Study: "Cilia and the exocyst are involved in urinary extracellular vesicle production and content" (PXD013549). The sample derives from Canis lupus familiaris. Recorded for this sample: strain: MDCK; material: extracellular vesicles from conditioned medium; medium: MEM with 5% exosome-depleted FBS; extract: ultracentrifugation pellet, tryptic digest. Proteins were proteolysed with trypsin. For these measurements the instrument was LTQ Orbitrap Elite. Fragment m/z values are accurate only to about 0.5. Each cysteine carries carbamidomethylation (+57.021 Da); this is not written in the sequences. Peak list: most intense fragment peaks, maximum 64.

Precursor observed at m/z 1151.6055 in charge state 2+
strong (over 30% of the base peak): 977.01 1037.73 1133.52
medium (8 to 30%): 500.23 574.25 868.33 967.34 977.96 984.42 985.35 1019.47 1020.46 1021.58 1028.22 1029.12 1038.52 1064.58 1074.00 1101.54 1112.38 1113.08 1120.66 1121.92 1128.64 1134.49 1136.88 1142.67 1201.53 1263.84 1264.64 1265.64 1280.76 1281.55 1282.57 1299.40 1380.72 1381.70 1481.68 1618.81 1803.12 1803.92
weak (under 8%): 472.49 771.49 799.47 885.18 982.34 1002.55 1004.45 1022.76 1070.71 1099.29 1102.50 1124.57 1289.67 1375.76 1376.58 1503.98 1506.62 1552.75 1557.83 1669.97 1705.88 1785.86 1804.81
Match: LDRDSLVQSSPHVALSHVDAR, 99%
Modified residues: none | Elemental formula: C97H160N32O33 | Backbone bonds with an ion: 10 of 20 | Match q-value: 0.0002 | Measured neutral mass: 2301.196 Da | Order taken from the database: L1-D2, R3-D4, S5-V7, P11-H12, A14-L15, H17-A20
Marked peaks: 868.33 is y8; 967.34 is y9; 1201.53 is y11; 1375.76 is y13; 1503.98 is y14; 1803.12 is y17; 1037.73 is y19²⁺; 500.23 is b4; 799.47 is b7; 1101.54 is b10; 1618.81 is b15; 1705.88 is b16; 1064.58 is b20²⁺; 1785.86 is y17-NH3; 771.49 is a7; 1142.67 is prec-H2O²⁺; 1102.50 is b10 isotope